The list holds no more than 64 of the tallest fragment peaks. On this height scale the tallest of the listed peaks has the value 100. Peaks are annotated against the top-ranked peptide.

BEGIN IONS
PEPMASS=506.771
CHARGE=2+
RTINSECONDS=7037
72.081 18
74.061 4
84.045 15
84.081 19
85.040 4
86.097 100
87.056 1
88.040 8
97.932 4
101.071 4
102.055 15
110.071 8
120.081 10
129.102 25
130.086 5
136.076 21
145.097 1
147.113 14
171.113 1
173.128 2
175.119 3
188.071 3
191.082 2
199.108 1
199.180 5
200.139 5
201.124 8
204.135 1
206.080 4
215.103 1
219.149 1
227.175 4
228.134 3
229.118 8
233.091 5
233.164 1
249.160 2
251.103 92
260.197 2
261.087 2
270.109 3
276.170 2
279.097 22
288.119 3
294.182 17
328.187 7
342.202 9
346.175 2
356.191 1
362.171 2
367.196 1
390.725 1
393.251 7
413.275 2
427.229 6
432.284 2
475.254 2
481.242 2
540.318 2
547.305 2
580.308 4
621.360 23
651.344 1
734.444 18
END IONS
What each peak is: 72.081 [imm. V] | 84.081 [imm. K-NH3] | 86.097 [imm. L/I] | 88.040 [a1] | 120.081 [imm. F] | 129.102 [y1-H2O] | 130.086 [y1-NH3] | 136.076 [imm. Y] | 147.113 [y1] | 199.180 [int(IL-CO)] | 201.124 [int(LD-CO)] | 215.103 [int(DV)] | 227.175 [int(IL)] | 229.118 [int(LD)] | 251.103 [a2] | 261.087 [b2-H2O] | 276.170 [y2-H2O] | 279.097 [b2] | 294.182 [y2] | 328.187 [int(LDV)] | 342.202 [int(ILD)] | 362.171 [int(DVF)] | 393.251 [y3] | 475.254 [int(LDVF)] | 621.360 [y5] | 734.444 [y6]
Assignment: DYILDVFK
Confidence: firm
Elemental formula: C49H73N9O14 | Theoretical neutral mass: 1011.5277 Da | Bonds covered: 5 of 7 | Protein match: Tyrosine--tRNA ligase (NEMVEDRAFT_v1g217910, A7SV20) | Location: 133-140 | Protein's organism: Nematostella vectensis | Observed mass: 1011.527 Da

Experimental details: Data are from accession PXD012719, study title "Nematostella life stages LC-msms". This one is from Nematostella vectensis. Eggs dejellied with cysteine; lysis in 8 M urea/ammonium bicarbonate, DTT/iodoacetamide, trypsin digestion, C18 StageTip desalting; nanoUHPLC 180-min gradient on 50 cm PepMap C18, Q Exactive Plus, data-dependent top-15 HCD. For digestion, trypsin was used. Fragmentation | HCD.